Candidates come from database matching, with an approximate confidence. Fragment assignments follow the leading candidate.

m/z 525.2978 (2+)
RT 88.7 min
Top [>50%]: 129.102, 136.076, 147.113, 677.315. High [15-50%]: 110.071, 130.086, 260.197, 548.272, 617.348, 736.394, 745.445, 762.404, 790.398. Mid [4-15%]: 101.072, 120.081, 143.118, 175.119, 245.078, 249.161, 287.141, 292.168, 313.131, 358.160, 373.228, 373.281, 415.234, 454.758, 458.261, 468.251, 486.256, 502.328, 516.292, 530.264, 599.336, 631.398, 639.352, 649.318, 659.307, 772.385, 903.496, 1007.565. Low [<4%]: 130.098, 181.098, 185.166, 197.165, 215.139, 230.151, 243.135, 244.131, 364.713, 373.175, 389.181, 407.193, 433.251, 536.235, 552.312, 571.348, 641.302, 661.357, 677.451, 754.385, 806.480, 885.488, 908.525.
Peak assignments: 129.102 [y1-H2O], 136.076 [imm(Y)], 147.113 [y1], 677.315 [b5], 130.086 [y1-NH3], 745.445 [y6], 617.348 [y5], 790.398 [b6], 260.197 [y2], 548.272 [b4], 762.404 [a6], 486.256 [internal KDEI], 516.292 [prec-H2O++], 772.385 [b6-H2O], 358.160 [internal DEI], 649.318 [a5], 599.336 [y5-H2O], 454.758 [y7++], 245.078 [internal DE], 530.264 [b4-H2O], 502.328 [y4], 287.141 [b2-H2O], 659.307 [b5-H2O], 373.228 [y6++], 415.234 [b3-H2O], 373.281 [y3], 292.168 [internal YK], 364.713 [y6-NH3++], 244.131 [internal KD], 373.175 [internal KDE], 536.235 [internal YKDE], 215.139 [internal EI-CO], 243.135 [internal EI], 407.193 [internal YKD]
Proposed sequence: (fo)-LYKDEIIK
Reliability: probable
Modifications: formylation on the N-terminus | Monoisotopic mass: 1048.5805 Da | Precursor error: +0.6 ppm | Share of listed intensity explained: 81% | From protein: Dihydrolipoyllysine-residue succinyltransferase component of 2-oxoglutarate dehydrogenase complex, mitochondrial (KGD2, P19262) | Protein's organism: Saccharomyces cerevisiae | Observed mass: 1048.581 Da | Order not fixed by the main ion series: none

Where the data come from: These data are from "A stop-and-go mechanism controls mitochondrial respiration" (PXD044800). Sample organism: Saccharomyces cerevisiae. The sample: material: mitochondria. The protein sample was treated with trypsin for digestion. Tandem mass spectra were obtained on Orbitrap Exploris 480.